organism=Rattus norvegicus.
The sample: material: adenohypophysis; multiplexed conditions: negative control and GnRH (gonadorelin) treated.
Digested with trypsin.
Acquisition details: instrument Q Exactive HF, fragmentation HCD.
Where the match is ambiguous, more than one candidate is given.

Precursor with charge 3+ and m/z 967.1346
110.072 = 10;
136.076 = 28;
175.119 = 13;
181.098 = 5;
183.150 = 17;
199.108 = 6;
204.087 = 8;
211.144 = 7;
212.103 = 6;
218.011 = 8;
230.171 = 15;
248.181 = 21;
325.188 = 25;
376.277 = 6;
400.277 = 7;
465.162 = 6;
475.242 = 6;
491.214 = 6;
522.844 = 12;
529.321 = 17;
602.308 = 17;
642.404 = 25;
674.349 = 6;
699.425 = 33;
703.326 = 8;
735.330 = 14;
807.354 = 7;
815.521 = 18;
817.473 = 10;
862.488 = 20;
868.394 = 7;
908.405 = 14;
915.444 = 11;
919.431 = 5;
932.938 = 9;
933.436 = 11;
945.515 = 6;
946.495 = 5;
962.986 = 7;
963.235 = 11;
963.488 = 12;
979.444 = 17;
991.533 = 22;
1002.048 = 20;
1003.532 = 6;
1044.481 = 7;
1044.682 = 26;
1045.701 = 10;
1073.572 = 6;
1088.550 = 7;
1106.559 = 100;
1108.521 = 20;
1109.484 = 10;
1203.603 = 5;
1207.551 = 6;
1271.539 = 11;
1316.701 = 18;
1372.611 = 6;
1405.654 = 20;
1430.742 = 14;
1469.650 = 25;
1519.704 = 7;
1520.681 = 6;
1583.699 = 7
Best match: [+229.1629]-AVEIGYEDPINPTYEATNAM[+15.9949]YHR
Confidence in the match: 0.99
Close rivals: nothing close
Modifications: a TMT 6/10/11-plex tag on the N-terminus and oxidation on M20
Matched intensity: 66%
Bonds covered: 16 of 22
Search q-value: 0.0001
Protein match: Proline dehydrogenase (Prodh, F1MAR6)
Protein's organism: Rattus norvegicus
Order taken from the database: A1-V2, P12-T13, Y14-E15, N18-M20, Y21-H22
Fragment annotation: 175.12 y1 +R; 475.24 y3 +YH; 807.35 y6 +NAM[+15.9949]; 908.41 y7 +T; 979.44 y8 +A; 1271.54 y10 +YE; 1469.65 y12 +PT; 735.33 y12^2+; 1583.70 y13 +N; 400.28 b2 +[+229.1629]-AV; 529.32 b3 +E; 642.40 b4 +I; 699.43 b5 +G; 862.49 b6 +Y; 991.53 b7 +E; 1106.56 b8 +D; 1203.60 b9 +P; 1316.70 b10 +I; 1430.74 b11 +N; 915.44 y8-CH4SO; 1207.55 y10-CH4SO; 1405.65 y12-CH4SO; 703.33 y12-CH4SO^2+; 1519.70 y13-CH4SO; 1088.55 b8-H2O; 181.10 PT-H2O internal; 183.15 PI-CO internal; 199.11 PT internal; 211.14 PI internal; 212.10 NP internal; 325.19 PIN internal; 465.16 GYED internal; 491.21 PTYE internal; 110.07 immonium H; 136.08 immonium Y; 230.17 intact tag